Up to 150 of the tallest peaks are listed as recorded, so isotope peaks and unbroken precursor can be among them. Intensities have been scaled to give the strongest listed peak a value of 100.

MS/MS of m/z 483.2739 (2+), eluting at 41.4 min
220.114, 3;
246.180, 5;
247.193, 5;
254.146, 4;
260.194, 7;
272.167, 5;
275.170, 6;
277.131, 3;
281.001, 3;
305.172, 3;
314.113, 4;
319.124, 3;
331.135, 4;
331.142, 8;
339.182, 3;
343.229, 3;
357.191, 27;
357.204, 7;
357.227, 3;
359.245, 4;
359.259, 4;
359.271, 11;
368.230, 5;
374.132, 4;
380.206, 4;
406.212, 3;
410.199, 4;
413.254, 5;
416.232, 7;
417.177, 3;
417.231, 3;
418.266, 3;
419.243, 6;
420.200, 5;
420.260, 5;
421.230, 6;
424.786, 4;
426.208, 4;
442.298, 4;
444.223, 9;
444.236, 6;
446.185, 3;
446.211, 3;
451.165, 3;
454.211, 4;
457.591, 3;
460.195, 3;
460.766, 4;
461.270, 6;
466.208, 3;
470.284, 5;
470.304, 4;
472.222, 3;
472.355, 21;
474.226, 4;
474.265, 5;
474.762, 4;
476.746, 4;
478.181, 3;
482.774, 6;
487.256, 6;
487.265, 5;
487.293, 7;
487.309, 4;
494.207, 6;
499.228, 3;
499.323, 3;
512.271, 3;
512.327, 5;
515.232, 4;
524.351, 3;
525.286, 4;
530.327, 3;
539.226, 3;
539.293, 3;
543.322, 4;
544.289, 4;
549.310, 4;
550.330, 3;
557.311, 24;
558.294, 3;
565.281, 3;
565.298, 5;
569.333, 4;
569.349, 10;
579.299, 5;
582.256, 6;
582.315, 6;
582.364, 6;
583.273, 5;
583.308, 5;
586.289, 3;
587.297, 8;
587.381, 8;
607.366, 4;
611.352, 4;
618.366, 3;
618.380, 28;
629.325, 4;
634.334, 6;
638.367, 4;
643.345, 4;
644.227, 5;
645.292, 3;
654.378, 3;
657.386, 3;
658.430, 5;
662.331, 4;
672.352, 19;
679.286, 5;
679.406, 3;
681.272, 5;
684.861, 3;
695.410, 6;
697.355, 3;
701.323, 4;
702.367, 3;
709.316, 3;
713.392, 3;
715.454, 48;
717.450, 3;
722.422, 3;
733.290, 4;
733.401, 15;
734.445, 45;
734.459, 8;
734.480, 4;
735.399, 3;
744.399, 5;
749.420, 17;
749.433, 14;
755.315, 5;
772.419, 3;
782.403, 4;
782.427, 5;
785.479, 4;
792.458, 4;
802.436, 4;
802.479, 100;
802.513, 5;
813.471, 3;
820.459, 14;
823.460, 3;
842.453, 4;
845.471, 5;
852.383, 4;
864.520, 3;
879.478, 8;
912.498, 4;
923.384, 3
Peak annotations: 246.180 (y2+ +VK), 359.271 (y3+ +L), 472.355 (y4+ +I), 658.430 (y5+ +W), 715.454 (y6+ +G), 802.479 (y7+ +S), 494.207 (b4+), 702.367 (b6-H2O+), 466.208 (a4+), 474.265 (p-H2O++), 331.142 (int(SGW)), 357.191 (int(GWI)), 413.254 (int(WIL)), 512.327 (int(WILV)), 474.762 (p-H2O++ isotope)
Best hit: YSGWILVK
Conf.: 99%
Alternatives: -
Mods: none; Share of listed intensity explained: 26%; Cleavages seen: 6 of 7; Observed mass: 964.533 Da

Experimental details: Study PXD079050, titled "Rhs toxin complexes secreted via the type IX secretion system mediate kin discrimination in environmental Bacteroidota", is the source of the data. The material is from Chryseobacterium nematophagum. Sample details: material: culture supernatant (secreted proteins); genotype: wild type; time: overnight culture; extract: TCA precipitation. The digesting enzyme was trypsin. These spectra were measured on timsTOF HT.